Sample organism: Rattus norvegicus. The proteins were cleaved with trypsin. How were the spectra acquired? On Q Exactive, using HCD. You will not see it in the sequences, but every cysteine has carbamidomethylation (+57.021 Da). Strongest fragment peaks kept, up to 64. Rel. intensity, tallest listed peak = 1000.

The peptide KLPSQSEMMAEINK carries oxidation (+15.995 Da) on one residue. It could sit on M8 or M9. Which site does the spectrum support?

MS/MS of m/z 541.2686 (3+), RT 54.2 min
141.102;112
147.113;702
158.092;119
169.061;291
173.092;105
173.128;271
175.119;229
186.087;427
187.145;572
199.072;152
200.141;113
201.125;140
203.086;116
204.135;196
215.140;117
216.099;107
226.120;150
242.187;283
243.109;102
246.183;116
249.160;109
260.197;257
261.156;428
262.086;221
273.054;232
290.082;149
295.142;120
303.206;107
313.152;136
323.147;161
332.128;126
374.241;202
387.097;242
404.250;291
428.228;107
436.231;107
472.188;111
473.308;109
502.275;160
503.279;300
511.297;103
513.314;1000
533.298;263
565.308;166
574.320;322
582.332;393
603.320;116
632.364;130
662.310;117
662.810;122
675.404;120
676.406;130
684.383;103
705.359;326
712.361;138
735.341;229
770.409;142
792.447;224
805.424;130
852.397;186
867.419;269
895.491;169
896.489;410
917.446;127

The modification is located at M8, i.e. KLPSQSEM[Oxidation]MAEINK. y6 at 705.359 and b8 at 917.446 can be matched with the modification on M8, but not with it on M9.

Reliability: secure, 98%
Peak identities:
mz,ion
147.113,y1
261.156,y2
374.241,y3
503.279,y4
574.320,y5
705.359,y6
852.397,y7
242.187,b2
770.409,b7
917.446,b8
295.142,int. PSQ-H2O
313.152,int. PSQ
332.128,int. MAE